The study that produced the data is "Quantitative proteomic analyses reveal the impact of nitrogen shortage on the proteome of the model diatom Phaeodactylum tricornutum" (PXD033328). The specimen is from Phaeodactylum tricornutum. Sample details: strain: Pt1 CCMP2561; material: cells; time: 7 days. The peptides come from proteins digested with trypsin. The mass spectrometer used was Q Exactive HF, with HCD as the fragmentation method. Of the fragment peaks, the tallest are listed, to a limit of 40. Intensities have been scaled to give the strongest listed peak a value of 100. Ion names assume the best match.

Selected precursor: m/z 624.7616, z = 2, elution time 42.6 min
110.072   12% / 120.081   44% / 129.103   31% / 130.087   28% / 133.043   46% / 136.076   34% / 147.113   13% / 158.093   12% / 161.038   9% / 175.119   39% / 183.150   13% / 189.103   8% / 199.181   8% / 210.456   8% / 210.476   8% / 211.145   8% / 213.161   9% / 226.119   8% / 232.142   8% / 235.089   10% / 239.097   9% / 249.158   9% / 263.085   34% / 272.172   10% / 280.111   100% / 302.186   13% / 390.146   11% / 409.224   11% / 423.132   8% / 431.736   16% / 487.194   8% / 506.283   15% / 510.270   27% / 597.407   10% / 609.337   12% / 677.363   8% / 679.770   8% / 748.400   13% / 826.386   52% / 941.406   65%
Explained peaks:
120.081 → F immonium
133.043 → a1
158.093 → y1-NH3
175.119 → y1
280.111 → a2
409.224 → y3
423.132 → b3
510.270 → y4
609.337 → y5
826.386 → y7
941.406 → y8
Proposed sequence: C(cam)FDGC(cam)VTSFR
Estimated confidence: firm
Modifications: carbamidomethylation on C1 and carbamidomethylation on C5
Calculated mass: 1247.5063 Da
Precursor error: +1.9 ppm
Intensity explained: 52%
Source protein: Mitochondrial import inner membrane translocase subunit (PHATRDRAFT_22027, B7G5E1)
Organism: Phaeodactylum tricornutum
Neutral mass: 1247.509 Da
Order not fixed by the main ion series: C1-F2, G4-C5, S8-F9